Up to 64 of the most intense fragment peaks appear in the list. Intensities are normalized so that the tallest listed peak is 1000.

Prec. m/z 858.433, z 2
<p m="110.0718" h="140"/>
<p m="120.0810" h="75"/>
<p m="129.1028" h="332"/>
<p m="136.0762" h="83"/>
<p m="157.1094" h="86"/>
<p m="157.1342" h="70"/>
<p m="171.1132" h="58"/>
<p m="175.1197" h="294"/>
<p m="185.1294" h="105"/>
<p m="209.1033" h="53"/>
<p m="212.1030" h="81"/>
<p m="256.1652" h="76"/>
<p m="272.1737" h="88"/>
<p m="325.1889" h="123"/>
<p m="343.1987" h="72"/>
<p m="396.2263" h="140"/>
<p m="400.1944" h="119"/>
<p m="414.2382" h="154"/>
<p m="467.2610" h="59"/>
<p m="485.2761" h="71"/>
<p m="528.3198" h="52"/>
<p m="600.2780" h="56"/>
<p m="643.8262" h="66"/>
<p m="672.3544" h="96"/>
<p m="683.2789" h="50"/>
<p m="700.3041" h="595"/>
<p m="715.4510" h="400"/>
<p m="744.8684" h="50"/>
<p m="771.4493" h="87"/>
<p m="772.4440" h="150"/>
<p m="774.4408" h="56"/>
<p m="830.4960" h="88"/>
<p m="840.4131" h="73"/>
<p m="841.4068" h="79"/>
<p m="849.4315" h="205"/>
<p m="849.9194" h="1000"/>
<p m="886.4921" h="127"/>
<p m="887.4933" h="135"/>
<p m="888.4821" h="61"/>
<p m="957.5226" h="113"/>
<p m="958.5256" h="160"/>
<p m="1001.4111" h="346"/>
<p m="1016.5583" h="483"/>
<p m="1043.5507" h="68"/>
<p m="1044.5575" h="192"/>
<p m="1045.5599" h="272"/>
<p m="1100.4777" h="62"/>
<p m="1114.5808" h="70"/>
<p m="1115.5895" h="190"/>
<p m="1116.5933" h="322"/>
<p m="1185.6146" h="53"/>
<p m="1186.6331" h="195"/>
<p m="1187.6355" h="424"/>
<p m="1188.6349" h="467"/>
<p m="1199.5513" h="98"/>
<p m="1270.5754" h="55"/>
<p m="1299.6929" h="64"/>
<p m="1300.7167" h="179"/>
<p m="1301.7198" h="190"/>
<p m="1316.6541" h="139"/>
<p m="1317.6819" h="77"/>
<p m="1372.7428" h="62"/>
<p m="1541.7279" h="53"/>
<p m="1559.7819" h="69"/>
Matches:
1. RNEGQDWDVVAASIR	very high, 99%
Theoretical neutral mass: 1714.8387 Da
Share of listed intensity explained: 41%
Bond coverage: 7 of 14
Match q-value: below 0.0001
Organism: Nitratidesulfovibrio vulgaris
Measured neutral mass: 1714.851 Da
Peak identities: y1 (175.1197), y7 (715.4510), y9 (1016.5583), y12 (1316.6541), b3 (400.1944), b6 (700.3041), b8 (1001.4111), b9 (1100.4777), b10 (1199.5513), b10^2 (600.2780), b11 (1270.5754), b14 (1541.7279), y1-H2O (157.1094), b6-NH3 (683.2789), parent-H2O^2 (849.4315), parent-NH3^2 (849.9194), internal AASI (343.1987)

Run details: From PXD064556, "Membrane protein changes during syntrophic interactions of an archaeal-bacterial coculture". The study's record names Nitratidesulfovibrio vulgaris str. Hildenborough and Methanococcus maripaludis S2. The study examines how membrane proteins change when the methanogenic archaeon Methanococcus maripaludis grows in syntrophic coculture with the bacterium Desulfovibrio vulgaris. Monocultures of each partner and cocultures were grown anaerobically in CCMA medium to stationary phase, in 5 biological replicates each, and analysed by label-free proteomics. Experimental condition: material: whole cells; medium: CCMA medium, anaerobic, 37 °C; time: stationary phase. Cleaved with trypsin. MS instrument: Orbitrap Exploris 480 | fragmentation: HCD.